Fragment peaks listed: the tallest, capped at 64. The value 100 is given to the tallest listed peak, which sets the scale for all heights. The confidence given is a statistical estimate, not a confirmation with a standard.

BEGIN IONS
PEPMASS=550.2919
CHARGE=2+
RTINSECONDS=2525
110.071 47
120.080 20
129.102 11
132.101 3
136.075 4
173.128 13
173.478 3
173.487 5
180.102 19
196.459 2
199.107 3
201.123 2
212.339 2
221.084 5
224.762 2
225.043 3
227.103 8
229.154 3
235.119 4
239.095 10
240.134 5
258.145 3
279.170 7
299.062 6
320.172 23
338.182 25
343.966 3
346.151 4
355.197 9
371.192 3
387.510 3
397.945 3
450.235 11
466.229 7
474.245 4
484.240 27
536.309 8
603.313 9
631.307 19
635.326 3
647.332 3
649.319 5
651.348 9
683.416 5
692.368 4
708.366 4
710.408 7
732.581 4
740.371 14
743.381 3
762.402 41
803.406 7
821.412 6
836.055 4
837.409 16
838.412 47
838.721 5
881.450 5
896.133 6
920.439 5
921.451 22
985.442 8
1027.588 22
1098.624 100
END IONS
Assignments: 110.07: immonium H, 120.08: immonium F, 132.10: y1, 173.13: a2, 201.12: b2, 279.17: y2, 320.17: b3-H2O, 338.18: b3, 355.20: internal PEK, 450.24: y7++, 484.24: internal PEKE, 536.31: y4, 631.31: internal PEKEF, 647.33: y5-H2O, 692.37: b6, 762.40: y6, 803.41: b7-H2O, 821.41: b7, 881.45: y7-H2O
Best match: SLHPEKEFL, 99%
Mods: none
Calculated monoisotopic mass: 1098.5710 Da
Precursor mass error: -1.6 ppm
Explained intensity: 40%
Species: Homo sapiens
Order not shown by the fragments: S1-L2, P4-E5

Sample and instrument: The sample derives from Homo sapiens. Peptides analyzed as is, no protease digest. The instrument used was Orbitrap Fusion.